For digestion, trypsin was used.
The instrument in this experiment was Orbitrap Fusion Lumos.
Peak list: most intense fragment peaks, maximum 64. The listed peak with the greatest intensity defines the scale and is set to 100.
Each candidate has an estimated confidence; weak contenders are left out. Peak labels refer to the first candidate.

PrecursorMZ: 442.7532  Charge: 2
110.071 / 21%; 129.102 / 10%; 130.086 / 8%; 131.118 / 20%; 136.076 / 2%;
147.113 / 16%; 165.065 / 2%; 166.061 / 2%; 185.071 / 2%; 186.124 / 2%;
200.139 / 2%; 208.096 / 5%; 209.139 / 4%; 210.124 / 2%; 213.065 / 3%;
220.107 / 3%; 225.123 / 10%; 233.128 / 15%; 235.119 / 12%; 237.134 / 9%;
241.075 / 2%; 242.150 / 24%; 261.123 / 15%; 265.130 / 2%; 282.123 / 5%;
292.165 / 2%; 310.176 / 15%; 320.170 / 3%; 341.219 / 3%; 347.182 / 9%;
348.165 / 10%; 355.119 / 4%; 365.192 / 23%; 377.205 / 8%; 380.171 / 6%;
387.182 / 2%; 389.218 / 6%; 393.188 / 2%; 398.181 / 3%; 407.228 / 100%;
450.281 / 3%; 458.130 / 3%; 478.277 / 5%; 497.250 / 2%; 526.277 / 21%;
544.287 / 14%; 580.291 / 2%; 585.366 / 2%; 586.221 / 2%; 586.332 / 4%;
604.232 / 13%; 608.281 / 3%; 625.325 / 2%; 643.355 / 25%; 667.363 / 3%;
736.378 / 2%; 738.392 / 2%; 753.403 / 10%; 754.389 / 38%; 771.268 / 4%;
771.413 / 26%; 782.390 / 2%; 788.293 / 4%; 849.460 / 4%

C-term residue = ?
It is lysine (K).

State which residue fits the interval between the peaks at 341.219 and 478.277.
Peak-to-peak difference 137.058; matches histidine (H), residue mass 137.059.

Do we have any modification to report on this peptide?
Nope.

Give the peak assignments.
110.071: imm. H | 129.102: y1-H2O | 130.086: y1-NH3 | 136.076: imm. Y | 147.113: y1 | 209.139: int(VH-CO) | 225.123: b2-NH3 | 233.128: int(PY-CO) | 235.119: int(HP) | 237.134: int(VH) | 242.150: b2 | 261.123: int(PY) | 292.165: y2-H2O | 310.176: y2 | 341.219: b3 | 365.192: int(QVH) | 389.218: y3-H2O | 398.181: int(HPY) | 407.228: y3 | 450.281: a4 | 478.277: b4 | 497.250: int(VHPY) | 526.277: y4-H2O | 544.287: y4 | 643.355: y5 | 738.392: b6 | 754.389: y6-NH3 | 771.413: y6

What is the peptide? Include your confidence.
IQVHPYK
How sure: 99%